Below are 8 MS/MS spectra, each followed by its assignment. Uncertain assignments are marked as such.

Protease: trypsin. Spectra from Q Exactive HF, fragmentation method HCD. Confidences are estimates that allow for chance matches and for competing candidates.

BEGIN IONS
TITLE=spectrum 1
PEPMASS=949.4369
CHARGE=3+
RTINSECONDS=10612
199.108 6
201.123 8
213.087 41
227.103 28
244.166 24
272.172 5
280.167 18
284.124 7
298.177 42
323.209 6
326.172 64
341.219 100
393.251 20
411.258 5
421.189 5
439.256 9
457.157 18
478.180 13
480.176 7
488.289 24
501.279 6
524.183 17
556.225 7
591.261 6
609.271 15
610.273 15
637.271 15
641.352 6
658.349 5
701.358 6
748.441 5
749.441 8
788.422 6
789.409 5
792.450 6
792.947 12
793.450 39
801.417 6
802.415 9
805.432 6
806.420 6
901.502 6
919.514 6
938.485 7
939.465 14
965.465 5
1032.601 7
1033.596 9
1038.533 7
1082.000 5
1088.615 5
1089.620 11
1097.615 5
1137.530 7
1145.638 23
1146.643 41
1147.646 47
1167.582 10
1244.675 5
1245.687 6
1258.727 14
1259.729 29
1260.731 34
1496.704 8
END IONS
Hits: {"DDPEVQFSWFVDDVEVHTAQ[+0.9840]TQPR": "85%"}
Fragment annotation: b4 (457.157), y8 (939.465), y10 (1167.582), y13 (1496.704), y9 (1038.533), y19-17^2 (1137.530), b5 (556.225), y6 (701.358), y4 (501.279), y2 (272.172)

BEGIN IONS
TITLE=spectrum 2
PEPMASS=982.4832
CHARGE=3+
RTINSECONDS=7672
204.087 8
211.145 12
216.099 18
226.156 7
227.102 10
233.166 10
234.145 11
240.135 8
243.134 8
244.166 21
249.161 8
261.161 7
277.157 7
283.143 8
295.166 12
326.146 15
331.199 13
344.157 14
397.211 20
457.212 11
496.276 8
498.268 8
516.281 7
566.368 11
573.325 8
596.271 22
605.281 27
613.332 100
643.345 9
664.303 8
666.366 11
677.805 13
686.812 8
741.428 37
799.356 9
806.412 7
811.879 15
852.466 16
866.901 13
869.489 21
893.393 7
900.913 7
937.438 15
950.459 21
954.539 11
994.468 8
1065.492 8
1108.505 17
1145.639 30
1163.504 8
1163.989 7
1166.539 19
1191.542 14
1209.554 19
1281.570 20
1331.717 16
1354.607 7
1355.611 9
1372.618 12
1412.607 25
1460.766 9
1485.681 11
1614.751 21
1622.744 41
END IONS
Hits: {"SSQSIVHTN[-17.0265]GNTYLEWYLQKPGQSPK": "40%", "SSQ[-17.0265]SIVHTNGNTYLEWYLQKPGQSPK": "20%", "SSQSIVHTNGN[-17.0265]TYLEWYLQKPGQSPK": "5%"}
Fragment annotation (first sequence): y6 (613.332), y7 (741.428), y10 (1145.639), b12^2 (605.281), b12-18^2 (596.271), y2 (244.166), b15 (1614.751), y8 (869.489), b12 (1209.554), internal SQ (216.099), b11 (1108.505), y8-17 (852.466), y11 (1331.717), b9 (937.438), b12-18 (1191.542), b13-18^2 (677.805), y3 (331.199), b13 (1372.618), y11^2 (666.366), y12 (1460.766), b13-18+i (1355.611), b15-17^2 (799.356), y10^2 (573.325), internal YL-28 (249.161), b10 (994.468), y5-18 (498.268), b13^2 (686.812), internal PGQ (283.143), internal LE (243.134), y2-18 (226.156), b13-18 (1354.607), internal YL (277.157), b16^2 (900.913), y5 (516.281)

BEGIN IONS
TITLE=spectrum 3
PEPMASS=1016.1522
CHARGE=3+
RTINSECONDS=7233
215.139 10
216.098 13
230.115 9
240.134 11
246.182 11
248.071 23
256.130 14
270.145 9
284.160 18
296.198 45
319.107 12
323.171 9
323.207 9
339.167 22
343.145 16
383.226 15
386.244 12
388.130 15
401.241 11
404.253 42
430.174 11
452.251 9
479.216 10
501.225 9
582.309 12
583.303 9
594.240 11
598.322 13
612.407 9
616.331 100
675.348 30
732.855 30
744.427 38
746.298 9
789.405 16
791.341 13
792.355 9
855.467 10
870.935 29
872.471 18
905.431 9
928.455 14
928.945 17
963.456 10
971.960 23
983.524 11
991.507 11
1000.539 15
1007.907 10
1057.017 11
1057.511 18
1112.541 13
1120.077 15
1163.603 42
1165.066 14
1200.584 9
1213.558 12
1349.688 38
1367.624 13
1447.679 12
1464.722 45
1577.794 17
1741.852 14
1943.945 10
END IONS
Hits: {"VTISC[+57.0215]SASQGISN[+0.9840]YLN[+0.9840]WYQQKPDGTVK": "95%"}
Fragment annotation: y6 (616.331), y12 (1464.722), b3-18 (296.198), y4 (404.253), y10 (1163.603), y7 (744.427), y11 (1349.688), y12^2 (732.855), y11^2 (675.348), y14^2 (870.935), y16^2 (971.960), internal SC[+57.0215] (248.071), y8 (872.471), y18^2+i (1057.511), y13 (1577.794), y13^2 (789.405), b4-18 (383.226), y9 (1000.539), y15^2 (928.455), y6-18 (598.322), internal SQ (216.098), y19-17^2 (1112.541), y12-17 (1447.679), y4-18 (386.244), y10^2 (582.309), internal C[+57.0215]SA (319.107), y9-17 (983.524), y18^2 (1057.017), y2 (246.182), b4 (401.241), internal TI (215.139), y8-17 (855.467), internal ISN[+0.9840]Y (479.216), y16-17^2 (963.456)

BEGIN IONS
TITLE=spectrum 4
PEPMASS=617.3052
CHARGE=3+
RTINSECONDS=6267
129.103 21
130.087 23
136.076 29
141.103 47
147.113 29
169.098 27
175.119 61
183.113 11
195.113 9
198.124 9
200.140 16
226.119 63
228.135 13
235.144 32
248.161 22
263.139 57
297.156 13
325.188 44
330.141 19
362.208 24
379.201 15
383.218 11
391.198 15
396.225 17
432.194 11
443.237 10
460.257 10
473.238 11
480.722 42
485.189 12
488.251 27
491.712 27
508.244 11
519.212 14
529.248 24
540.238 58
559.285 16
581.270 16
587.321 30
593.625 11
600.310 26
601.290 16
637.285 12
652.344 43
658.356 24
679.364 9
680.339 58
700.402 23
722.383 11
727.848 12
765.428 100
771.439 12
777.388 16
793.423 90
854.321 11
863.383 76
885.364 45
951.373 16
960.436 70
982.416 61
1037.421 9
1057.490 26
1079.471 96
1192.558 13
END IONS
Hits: {"APQVYVLPPPEEEMTK, carrying a sodium ion in place of a proton (+21.982 Da) at an undetermined site": "90%"}
Fragment annotation: y9 (1079.471), y8 (982.416), y9^2 (540.238), a2 (141.103), y7 (885.364), internal PQV (325.188), internal PQVYV (587.321), immonium Y (136.076), y1 (147.113), y8^2 (491.712), internal PQVY (488.251), b2 (169.098), internal VYV (362.208), b6 (658.356), y1-17 (130.087), internal PQVYVL (700.402), y2 (248.161), y1-18 (129.103), y5^2 (330.141), b4 (396.225), b5 (559.285), y13^2 (777.388), internal QVY (391.198), y3 (379.201), y10 (1192.558), b3 (297.156), y12^2 (727.848), b7 (771.439), y4 (508.244), y15^3 (593.625)

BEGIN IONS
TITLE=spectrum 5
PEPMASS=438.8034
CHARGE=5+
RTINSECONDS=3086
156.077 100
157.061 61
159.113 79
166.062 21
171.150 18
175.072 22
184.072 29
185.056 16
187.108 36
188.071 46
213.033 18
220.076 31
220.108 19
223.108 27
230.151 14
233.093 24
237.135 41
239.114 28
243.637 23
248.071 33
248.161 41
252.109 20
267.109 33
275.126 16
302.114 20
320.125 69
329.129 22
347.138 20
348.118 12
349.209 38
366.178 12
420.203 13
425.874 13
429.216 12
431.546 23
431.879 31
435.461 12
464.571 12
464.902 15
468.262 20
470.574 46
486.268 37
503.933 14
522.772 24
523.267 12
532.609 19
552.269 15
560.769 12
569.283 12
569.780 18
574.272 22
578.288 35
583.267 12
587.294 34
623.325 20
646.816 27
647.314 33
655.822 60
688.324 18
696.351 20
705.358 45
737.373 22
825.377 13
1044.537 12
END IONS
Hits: {"N[-17.0265]SYSC[+57.0215]SVVHEGLHNHHTTK": "50%"}
Fragment annotation: internal SV-28 (159.113), a3 (320.125), a2 (157.061), y11^2 (655.822), y12^3 (470.574), y12^2 (705.358), y2 (248.161), internal VH (237.135), y3 (349.209), y4 (486.268), internal SV (187.108), y10-18^2 (578.288), y10^2 (587.294), internal HE (267.109), internal SC[+57.0215] (248.071), y11-17^2 (647.314), internal SC[+57.0215]-28 (220.076), internal HT (239.114), y11-18^2 (646.816), y9^2 (522.772), y4^2 (243.637), y6 (737.373), internal C[+57.0215]SV-18 (329.129), y12-18^2 (696.351), y5 (623.325), internal C[+57.0215]SV (347.138), internal HN (252.109), y4-18 (468.262), y14^3 (532.609), b2 (185.056), internal HH (275.126), y2-18 (230.151), b3 (348.118), internal VHE (366.178), y9 (1044.537)

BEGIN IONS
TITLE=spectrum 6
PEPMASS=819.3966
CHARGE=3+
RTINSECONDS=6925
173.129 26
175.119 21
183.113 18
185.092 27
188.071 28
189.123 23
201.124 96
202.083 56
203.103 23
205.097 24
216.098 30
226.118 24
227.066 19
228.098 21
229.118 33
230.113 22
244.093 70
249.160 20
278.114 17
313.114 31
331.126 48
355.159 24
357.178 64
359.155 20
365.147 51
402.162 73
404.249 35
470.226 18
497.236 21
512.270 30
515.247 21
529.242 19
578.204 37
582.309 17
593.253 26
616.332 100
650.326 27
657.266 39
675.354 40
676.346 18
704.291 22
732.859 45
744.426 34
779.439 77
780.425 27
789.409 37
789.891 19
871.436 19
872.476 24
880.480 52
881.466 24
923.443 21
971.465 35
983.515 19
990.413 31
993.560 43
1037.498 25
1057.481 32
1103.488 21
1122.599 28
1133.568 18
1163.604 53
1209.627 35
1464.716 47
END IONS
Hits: {"ASQDISNYLN[+0.9840]WYQQKPDGTVK": "98%"}
Fragment annotation: y6 (616.332), b4 (402.162), internal QDI (357.178), y10 (1163.604), internal SNY (365.147), internal SQD (331.126), y12 (1464.716), y12^2 (732.859), y11^2 (675.354), y13^2 (789.409), y16^2 (971.465), y4 (404.249), y7 (744.426), internal SQD-18 (313.114), y8 (872.476), b5-18 (497.236), b5 (515.247), y9-17 (983.515), internal PDGTV (470.226), y10^2 (582.309)

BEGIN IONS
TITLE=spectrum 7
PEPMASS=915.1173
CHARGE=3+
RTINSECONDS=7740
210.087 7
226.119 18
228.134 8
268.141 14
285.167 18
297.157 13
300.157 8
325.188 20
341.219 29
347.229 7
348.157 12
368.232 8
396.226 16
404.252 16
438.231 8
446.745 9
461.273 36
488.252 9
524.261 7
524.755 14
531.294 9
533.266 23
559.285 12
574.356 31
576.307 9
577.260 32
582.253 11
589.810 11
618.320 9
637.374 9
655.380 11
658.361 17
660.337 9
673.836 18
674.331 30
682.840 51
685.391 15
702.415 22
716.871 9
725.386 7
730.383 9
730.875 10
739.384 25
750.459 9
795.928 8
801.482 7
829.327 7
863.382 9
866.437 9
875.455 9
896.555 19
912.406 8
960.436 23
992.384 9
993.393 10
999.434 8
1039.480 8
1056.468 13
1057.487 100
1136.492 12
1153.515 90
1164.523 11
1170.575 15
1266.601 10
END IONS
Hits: {"QRPGHGLEW[+3.9949]IGEILPGSGSTNYNEK": "90%"}
Fragment annotation: y11 (1153.515), b12^2 (682.840), y11^2 (577.260), b12-17^2 (674.331), b13^2 (739.384), b9^2 (533.266), b12-18^2 (673.836), b2 (285.167), b9-17^2 (524.755), b2-17 (268.141), y10 (1056.468), y11-17 (1136.492), b10^2 (589.810), b13-17^2 (730.875), y12 (1266.601), b11^2 (618.320), b13-18^2 (730.383), b8 (875.455), b5 (576.307), y8 (912.406), b8^2 (438.231), internal GLE (300.157), y9 (999.434), b14^2 (795.928), b9-18^2 (524.261)

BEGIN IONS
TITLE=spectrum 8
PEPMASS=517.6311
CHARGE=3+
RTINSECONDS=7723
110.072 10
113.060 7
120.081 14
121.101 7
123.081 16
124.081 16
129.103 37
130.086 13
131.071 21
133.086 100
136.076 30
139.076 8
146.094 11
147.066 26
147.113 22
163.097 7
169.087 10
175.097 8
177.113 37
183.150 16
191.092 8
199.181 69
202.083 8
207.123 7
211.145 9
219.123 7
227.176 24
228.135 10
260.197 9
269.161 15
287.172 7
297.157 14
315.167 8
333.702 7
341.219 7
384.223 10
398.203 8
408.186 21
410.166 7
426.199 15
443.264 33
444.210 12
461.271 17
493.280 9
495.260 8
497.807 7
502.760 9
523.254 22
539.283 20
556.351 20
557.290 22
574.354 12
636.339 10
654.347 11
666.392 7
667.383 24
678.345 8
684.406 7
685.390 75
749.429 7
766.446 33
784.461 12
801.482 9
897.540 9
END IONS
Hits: {"LLESGGPLVQ[-17.0265]LGGSLK": "75%"}
Fragment annotation: y7 (685.390), a2 (199.181), y1-18 (129.103), y5-18 (443.264), y8-18 (766.446), y7-18 (667.383), b2 (227.176), y1 (147.113), b6 (557.290), y6-18 (556.351), b6-18 (539.283), y5 (461.271), internal PL-28 (183.150), y1-17 (130.086), y6 (574.354), y8 (784.461), b7 (654.347), internal LGG (228.135), b7-18 (636.339), y8-17^2 (384.223), internal PL (211.145), y2 (260.197), y9 (897.540), internal SGG (202.083), internal LGGS (315.167), y10^2 (497.807), b8-18 (749.429)